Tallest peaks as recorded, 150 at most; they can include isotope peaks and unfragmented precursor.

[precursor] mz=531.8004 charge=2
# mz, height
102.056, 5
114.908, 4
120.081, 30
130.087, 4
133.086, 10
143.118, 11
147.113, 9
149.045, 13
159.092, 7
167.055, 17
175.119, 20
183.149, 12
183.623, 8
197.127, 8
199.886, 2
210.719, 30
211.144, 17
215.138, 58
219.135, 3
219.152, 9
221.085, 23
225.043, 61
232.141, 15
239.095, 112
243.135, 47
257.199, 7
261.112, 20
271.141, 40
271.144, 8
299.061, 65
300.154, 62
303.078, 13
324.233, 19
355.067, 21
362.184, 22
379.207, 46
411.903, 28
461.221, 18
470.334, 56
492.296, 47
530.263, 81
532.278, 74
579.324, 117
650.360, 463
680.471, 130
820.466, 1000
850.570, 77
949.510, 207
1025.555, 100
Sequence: LEGIASLFGR - 99%
Calculated monoisotopic mass: 1061.5869 Da; Precursor mass error: -0.7 ppm; Explained intensity: 66%; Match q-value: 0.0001; Taxon: Chlamydomonas reinhardtii; Order not fixed by the main ion series: none
Peak assignments: Imm-E at 102.056 | Imm-F at 120.081 | y1 at 175.119 | a2 at 215.138 | y2 at 232.141 | b2 at 243.135 | b3 at 300.154 | y3-NH3 at 362.184 | y3 at 379.207 | y4 at 492.296 | y5 at 579.324 | y6 at 650.360 | y8 at 820.466 | y9 at 949.510

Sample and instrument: The sample material stems from Chlamydomonas reinhardtii. Experimental condition: material: cells, membrane-enriched pellet; treatment: control (UV-B blocked); time: 16 h; medium: High Salt Medium. The peptides result from digestion with trypsin. Measured on Q Exactive HF.